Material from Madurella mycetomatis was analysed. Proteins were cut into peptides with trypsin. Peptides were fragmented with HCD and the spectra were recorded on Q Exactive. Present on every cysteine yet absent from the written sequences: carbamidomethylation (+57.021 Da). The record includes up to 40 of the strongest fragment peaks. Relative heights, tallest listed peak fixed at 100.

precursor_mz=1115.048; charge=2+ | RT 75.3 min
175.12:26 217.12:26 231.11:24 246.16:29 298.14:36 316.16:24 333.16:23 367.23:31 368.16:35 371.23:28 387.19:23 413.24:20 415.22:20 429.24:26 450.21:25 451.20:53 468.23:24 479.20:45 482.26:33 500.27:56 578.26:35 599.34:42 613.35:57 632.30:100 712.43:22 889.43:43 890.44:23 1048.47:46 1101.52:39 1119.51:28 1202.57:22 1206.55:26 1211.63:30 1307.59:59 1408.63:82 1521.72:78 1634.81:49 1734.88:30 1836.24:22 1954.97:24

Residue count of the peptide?
It contains 20 residues.

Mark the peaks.
y1	175.12
y2	246.16
b3	333.16
int. FGY	368.16
b4-NH3	479.20
b5-NH3	578.26
y5	632.30
y9	1048.47
y10-H2O	1101.52
y10	1119.51
y11	1206.55
y12	1307.59
y13	1408.63
y14	1521.72
y15	1634.81

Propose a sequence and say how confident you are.
QFGYVILTTSAGIMDQEEAR (confidence 0.99)

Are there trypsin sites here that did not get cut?
None.

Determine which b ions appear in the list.
b3.

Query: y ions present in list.
y1, y2, y5, y9, y10, y11, y12, y13, y14 and y15.

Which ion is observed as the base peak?
Ion y5 is the peak at m/z 632.30: the last 5 residues (QEEAR), charge 1+.